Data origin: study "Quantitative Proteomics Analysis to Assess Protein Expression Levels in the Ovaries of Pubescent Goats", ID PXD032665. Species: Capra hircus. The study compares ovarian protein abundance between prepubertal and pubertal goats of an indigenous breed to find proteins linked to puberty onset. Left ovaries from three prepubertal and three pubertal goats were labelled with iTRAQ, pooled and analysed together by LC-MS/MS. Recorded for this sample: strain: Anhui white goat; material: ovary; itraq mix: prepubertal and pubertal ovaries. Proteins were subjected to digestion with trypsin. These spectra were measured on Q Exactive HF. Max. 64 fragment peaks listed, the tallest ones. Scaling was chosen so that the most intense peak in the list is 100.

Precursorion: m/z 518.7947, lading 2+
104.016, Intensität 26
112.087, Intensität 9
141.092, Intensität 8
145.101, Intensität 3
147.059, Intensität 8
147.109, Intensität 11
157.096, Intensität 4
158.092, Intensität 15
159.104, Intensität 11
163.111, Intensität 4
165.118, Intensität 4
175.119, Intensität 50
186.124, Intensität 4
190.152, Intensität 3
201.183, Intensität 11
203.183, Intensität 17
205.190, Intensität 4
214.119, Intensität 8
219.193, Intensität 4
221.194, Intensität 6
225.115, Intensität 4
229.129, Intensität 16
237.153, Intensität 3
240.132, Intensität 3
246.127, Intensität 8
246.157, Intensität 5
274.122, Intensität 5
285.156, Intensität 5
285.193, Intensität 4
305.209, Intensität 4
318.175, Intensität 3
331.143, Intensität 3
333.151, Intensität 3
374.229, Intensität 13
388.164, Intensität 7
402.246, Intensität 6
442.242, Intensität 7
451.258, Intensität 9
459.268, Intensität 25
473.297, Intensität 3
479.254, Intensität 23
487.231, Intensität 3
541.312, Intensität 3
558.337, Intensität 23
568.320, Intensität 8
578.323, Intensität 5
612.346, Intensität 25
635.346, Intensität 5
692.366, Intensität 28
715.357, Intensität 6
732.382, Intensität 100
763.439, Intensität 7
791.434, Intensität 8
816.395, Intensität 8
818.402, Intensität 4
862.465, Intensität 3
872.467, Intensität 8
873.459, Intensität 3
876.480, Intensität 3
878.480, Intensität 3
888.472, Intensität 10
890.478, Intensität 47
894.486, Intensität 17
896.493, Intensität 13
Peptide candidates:
#1 (itraq8)-C(pam)VGGVAR: 0.90
Mods: an iTRAQ 8-plex tag on the N-terminus and propionamide on C1; Calculated monoisotopic mass: 1035.5802 Da; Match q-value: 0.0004; Neutral mass: 1035.575 Da
Fragment matches:
  175.12 y1
  692.37 b4
  459.27 y5
  479.25 b1
  558.34 y6
  229.13 y2-NH3
  158.09 y1-NH3
  451.26 a1
  112.09 Imm-R-NH3
  214.12 VGG internal
  791.43 b5
  763.44 a5
  442.24 y5-NH3
  402.25 y4
  285.16 GGVA internal
  635.35 b3
  246.16 y2
  578.32 b2
  305.21 cleaved tag
  862.47 b6
  541.31 y6-NH3